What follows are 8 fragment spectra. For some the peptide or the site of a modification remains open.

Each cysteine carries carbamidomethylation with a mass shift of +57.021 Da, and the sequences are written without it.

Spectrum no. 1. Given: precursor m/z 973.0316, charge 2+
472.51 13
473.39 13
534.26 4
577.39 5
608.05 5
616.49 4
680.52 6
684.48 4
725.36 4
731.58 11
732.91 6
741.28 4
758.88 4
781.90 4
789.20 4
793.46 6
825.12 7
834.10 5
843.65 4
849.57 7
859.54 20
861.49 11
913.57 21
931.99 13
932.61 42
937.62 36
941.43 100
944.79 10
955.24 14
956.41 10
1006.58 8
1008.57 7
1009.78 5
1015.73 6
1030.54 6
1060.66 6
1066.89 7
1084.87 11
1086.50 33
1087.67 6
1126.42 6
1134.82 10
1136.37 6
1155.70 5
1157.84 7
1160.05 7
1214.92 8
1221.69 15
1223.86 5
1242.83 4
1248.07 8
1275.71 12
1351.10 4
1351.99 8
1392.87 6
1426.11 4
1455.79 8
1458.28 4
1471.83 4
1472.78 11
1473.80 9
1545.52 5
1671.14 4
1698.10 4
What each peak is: 472.51 [y4], 684.48 [y6 +PD], 937.62 [y9 +PVG], 1221.69 [y11 +HM[Oxidation]], 781.90 [y14^2 +VLE], 861.49 [b7], 1008.57 [b8 +M[Oxidation]], 1473.80 [b13], 577.39 [b5-H2O], 843.65 [b7-H2O], 1455.79 [b13-H2O]
Proposed sequence: [Acetyl]-LQVVLEHM[Oxidation]PVGPDAILR
ID confidence: 80%

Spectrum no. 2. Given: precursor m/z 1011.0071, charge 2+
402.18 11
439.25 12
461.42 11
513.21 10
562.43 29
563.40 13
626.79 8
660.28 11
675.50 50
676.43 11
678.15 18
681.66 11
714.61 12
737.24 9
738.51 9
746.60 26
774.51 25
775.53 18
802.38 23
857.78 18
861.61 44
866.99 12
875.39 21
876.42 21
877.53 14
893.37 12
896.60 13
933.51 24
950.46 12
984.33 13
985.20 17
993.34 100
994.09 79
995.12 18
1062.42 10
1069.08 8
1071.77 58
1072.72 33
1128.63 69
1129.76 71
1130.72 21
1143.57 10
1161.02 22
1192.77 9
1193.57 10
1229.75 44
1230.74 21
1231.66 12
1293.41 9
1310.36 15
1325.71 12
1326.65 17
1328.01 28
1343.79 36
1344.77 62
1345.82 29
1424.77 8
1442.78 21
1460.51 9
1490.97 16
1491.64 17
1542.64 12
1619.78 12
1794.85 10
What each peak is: 461.42 [y4], 562.43 [y5 +T], 675.50 [y6 +L], 774.51 [y7 +V], 861.61 [y8 +S], 1071.77 [y10 +PL], 1128.63 [y11 +G], 1229.75 [y12 +T], 1343.79 [y13 +N], 1490.97 [y14 +F], 1619.78 [y15 +E], 402.18 [b3 +EEE[Methyl]], 893.37 [b7], 950.46 [b8 +G], 513.21 [b4-H2O], 660.28 [b5-H2O], 875.39 [b7-H2O], 876.42 [b7-NH3], 933.51 [b8-NH3], 1143.57 [b10-NH3], 1442.78 [b13-NH3], 563.40 [y5 13C], 676.43 [y6 13C], 877.53 [b7-NH3 13C], 1072.72 [y10 13C], 1230.74 [y12 13C]
Proposed sequence: EEE[Methyl]EFNTGPLSVLTQSVK
ID confidence: 60%
Competing matches: E[Methyl]EEEFNTGPLSVLTQSVK (prob. 10%); EE[Methyl]EEFNTGPLSVLTQSVK (prob. 10%); EEEE[Methyl]FNTGPLSVLTQSVK (prob. 5%)
Same sequence; the site is what is uncertain.

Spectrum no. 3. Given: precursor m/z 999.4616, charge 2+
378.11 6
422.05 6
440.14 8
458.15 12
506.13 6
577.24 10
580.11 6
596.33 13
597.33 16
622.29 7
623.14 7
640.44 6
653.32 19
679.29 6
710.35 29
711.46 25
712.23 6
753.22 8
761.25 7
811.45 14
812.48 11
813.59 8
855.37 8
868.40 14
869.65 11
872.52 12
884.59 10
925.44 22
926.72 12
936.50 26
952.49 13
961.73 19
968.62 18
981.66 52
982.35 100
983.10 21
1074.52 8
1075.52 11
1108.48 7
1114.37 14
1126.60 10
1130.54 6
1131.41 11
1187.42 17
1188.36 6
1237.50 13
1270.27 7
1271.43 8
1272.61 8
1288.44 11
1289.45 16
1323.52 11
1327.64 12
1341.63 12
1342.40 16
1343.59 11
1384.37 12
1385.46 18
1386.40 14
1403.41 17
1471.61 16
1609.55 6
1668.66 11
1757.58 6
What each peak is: 596.33 [y6], 653.32 [y7 +G], 710.35 [y8 +G], 811.45 [y9 +T], 868.40 [y10 +G], 925.44 [y11 +G], 1341.63 [y15], 1130.54 [b11], 1187.42 [b12 +G], 1288.44 [b13 +T], 1108.48 [y13-NH3], 1237.50 [y14-NH3], 1323.52 [y15-H2O], 1668.66 [y18-NH3], 855.37 [b8-H2O], 1271.43 [b13-NH3], 1385.46 [b15-NH3], 1471.61 [a16], 1188.36 [b12 13C], 1272.61 [b13-NH3 13C], 1386.40 [b15-NH3 13C]
Proposed sequence: [Acetyl]-QAASQESEEAGGTGGPPAGVR
ID confidence: 40%

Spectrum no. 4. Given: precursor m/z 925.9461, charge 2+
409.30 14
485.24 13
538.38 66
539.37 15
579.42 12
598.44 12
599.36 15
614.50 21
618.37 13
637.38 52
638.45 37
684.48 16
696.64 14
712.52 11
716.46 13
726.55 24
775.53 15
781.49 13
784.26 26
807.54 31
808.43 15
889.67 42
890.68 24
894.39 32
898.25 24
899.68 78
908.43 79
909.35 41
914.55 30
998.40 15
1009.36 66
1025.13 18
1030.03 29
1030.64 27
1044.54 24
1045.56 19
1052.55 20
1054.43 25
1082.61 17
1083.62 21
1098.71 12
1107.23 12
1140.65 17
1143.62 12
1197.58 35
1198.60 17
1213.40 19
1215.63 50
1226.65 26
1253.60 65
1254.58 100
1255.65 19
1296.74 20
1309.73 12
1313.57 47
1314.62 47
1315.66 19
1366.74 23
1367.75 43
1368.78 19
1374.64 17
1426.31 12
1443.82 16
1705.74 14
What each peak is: 409.30 [y3 +DFK], 538.38 [y4 +E], 637.38 [y5 +V], 807.54 [y7 +GL], 1082.61 [y9 +M[Oxidation]Q], 1253.60 [y11 +GN], 1366.74 [y12 +L], 485.24 [b4], 598.44 [b5 +L], 1044.54 [b9], 1313.57 [b12 +GLV], 618.37 [y11-H2O^2], 1083.62 [b10-H2O], 1197.58 [b11-NH3], 1296.74 [b12-NH3], 539.37 [y4 13C], 808.43 [y7 13C], 1045.56 [b9 13C], 1198.60 [b11-NH3 13C], 1314.62 [b12 13C]
Proposed sequence: [Acetyl]-LEAELGNM[Oxidation]QGLVEDFK
ID confidence: 80%

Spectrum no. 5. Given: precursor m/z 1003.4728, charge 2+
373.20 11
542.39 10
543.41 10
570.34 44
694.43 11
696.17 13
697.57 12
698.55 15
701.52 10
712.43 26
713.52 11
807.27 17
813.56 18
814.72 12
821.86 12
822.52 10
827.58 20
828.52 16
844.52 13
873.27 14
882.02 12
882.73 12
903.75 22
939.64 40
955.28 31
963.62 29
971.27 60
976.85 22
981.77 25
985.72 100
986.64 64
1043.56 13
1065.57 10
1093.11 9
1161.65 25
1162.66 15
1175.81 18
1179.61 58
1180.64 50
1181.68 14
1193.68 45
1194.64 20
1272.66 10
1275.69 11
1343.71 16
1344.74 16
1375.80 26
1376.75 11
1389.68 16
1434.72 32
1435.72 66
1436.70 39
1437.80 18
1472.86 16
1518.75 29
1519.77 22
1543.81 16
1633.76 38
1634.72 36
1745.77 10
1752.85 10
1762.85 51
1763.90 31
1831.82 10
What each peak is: 373.20 [y3 +EKP], 827.58 [y7], 1043.56 [y9 +SE], 1180.64 [y10 +H], 1343.71 [y11 +Y], 1472.86 [y12 +E], 1543.81 [y13 +A], 821.86 [y14^2 +V], 903.75 [y15^2 +Y], 963.62 [b8], 1179.61 [b10 +SE], 1375.80 [b12 +PV], 1518.75 [b13 +E[Methyl]], 1633.76 [b14 +D], 1762.85 [b15 +E], 882.02 [b15^2], 712.43 [y6-H2O], 1161.65 [b10-H2O], 713.52 [y6-H2O 13C], 1162.66 [b10-H2O 13C], 1181.68 [y10 13C], 1344.74 [y11 13C], 1376.75 [b12 13C], 1519.77 [b13 13C], 1634.72 [b14 13C], 1763.90 [b15 13C]
Proposed sequence: SLYVAEYHSEPVE[Methyl]DEKP
ID confidence: 50%
Competing matches: SLYVAEYHSE[Methyl]PVEDEKP (prob. 30%)
Same sequence; the site is what is uncertain.

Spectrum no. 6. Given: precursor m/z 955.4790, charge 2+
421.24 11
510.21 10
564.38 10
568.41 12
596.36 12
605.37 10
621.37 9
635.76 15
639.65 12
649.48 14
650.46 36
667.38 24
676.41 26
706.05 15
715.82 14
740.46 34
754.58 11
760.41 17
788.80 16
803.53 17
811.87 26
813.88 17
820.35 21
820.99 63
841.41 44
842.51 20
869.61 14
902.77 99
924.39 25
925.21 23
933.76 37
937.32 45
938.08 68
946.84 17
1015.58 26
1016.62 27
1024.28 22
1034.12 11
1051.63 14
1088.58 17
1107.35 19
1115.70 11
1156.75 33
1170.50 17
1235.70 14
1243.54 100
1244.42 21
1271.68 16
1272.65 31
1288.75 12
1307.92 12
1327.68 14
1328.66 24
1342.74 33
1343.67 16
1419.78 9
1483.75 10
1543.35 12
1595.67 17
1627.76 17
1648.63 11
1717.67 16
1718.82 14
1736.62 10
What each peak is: 1156.75 [y9], 1243.54 [y10 +S], 1342.74 [y11 +V], 820.35 [y14^2 +PSL], 568.41 [b6], 667.38 [b7 +V], 754.58 [b8 +S], 605.37 [y5-H2O], 649.48 [b7-H2O], 650.46 [b7-NH3], 1244.42 [y10 13C], 1343.67 [y11 13C]
Proposed sequence: GVNPSLVSW[Dioxidation]LTTM[Oxidation]MGLR
ID confidence: 25%
Competing matches: GVNPSLVSW[Dioxidation]LTTMM[Oxidation]GLR (prob. 15%)
Same sequence; the site is what is uncertain.

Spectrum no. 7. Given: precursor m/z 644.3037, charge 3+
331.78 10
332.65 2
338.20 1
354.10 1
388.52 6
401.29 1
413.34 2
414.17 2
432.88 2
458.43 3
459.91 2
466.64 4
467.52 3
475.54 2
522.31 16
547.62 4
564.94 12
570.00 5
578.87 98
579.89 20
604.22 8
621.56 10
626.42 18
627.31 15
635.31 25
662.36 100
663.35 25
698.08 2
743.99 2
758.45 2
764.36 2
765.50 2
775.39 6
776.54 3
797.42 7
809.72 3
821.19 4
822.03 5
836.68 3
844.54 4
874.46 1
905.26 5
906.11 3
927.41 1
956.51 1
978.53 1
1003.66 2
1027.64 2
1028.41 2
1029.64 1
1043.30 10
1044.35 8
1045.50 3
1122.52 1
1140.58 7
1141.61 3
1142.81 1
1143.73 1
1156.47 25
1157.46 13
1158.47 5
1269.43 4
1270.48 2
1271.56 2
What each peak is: 662.36 [y5], 331.78 [y5^2], 775.39 [y6 +I], 764.36 [y12^2], 1043.30 [b9], 522.31 [b9^2], 1156.47 [b10 +L], 578.87 [b10^2], 1269.43 [b11 +I], 635.31 [b11^2], 797.42 [b14^2 +PNL], 626.42 [b11-H2O^2], 663.35 [y5 13C], 776.54 [y6 13C], 1044.35 [b9 13C], 1157.46 [b10 13C], 1270.48 [b11 13C]
Proposed sequence: [Acetyl]-SGMSHEEDQLIPNLYR
ID confidence: 30%

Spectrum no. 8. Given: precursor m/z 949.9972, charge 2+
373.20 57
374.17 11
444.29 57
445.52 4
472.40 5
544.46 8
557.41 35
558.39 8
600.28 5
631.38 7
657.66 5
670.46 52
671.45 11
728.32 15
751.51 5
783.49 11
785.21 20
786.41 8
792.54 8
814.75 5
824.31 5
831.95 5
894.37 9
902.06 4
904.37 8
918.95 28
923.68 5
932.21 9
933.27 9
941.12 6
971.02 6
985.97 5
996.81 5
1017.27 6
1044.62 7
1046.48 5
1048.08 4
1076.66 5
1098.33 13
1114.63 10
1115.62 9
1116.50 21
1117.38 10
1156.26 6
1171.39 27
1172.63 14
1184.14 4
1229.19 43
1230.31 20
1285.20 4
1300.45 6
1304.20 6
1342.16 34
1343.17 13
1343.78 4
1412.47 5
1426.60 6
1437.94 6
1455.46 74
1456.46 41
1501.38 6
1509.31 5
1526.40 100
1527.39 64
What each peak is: 373.20 [y3 +PTR], 444.29 [y4 +A], 557.41 [y5 +L], 670.46 [y6 +I], 783.49 [y7 +I], 1114.63 [y10 +PYA], 1171.39 [y11 +G], 751.51 [y14^2 +SDQ], 600.28 [b5], 728.32 [b6 +Q], 785.21 [b7 +G], 1116.50 [b10 +PYA], 1455.46 [b13 +IIL], 1098.33 [b10-H2O], 941.12 [precursor-H2O^2], 374.17 [y3 13C], 558.39 [y5 13C], 671.45 [y6 13C], 1115.62 [y10 13C], 1117.38 [b10 13C], 1456.46 [b13 13C]
Proposed sequence: [Delta:H(2)C(2)]-IEESDQGPYAIILAPTR
ID confidence: 90%
Error: +0.7 ppm
Stretches of unproven order: I1-E3, S4-D5, P8-A10, P15-R17

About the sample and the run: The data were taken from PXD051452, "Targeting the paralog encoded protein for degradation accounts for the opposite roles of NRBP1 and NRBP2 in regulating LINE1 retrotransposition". Source species: Homo sapiens. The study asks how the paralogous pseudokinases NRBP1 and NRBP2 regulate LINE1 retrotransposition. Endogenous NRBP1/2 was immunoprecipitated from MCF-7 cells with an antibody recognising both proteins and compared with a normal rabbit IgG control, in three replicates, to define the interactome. Proteins were cut into peptides with trypsin. Fragments were measured at unit resolution, so match them within 0.5 m/z.